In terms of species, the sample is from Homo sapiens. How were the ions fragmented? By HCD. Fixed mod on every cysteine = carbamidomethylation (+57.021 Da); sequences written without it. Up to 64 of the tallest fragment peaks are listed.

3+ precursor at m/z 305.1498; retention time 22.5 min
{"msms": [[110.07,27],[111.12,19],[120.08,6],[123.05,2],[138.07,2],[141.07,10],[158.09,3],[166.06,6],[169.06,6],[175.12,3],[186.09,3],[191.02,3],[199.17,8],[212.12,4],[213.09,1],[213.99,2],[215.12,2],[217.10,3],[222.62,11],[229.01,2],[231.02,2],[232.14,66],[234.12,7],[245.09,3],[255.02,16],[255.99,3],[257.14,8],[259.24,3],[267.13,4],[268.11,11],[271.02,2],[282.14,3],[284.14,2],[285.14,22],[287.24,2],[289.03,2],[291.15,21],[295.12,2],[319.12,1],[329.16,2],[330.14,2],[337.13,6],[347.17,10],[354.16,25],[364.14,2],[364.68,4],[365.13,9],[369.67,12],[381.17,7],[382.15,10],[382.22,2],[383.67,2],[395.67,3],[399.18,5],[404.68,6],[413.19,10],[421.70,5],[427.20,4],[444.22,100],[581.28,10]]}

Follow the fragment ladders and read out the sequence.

A precursor at m/z 305.1498 with charge 3+ means a neutral mass of 912.428 Da.

y ladder, read from the C-terminal end, beginning with water plus a proton (19.018):
y1 175.12: +156.10 = R
y2 232.14: +57.02 = G
y3 347.17: +115.03 = D
y4 444.22: +97.05 = P
y5 581.28: +137.06 = H
Last y ion to MH+: 332.15 = a gap, not read here

Reading, N- to C-terminus: <332.15>HPDGR (unresolved stretches are given as masses).

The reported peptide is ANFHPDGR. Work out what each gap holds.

332.15 = ANF (calculated 332.148)
Total: 912.420 Da calculated, 912.428 Da from the precursor.

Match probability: 99%
Marked peaks: [(110.07, "Imm-H"), (120.08, "Imm-F"), (158.09, "a2"), (169.06, "b2-NH3"), (175.12, "y1"), (186.09, "b2"), (213.09, "internal PD"), (215.12, "y2-NH3"), (222.62, "y4++"), (232.14, "y2"), (257.14, "internal FH-CO"), (282.14, "y5-H2O++"), (284.14, "b5++"), (285.14, "internal FH"), (291.15, "y5++"), (329.16, "y3-H2O"), (330.14, "y3-NH3"), (347.17, "y3"), (364.68, "y6++"), (399.18, "internal NFH"), (413.19, "y7-NH3++"), (421.70, "y7++"), (427.20, "y4-NH3"), (444.22, "y4"), (581.28, "y5")]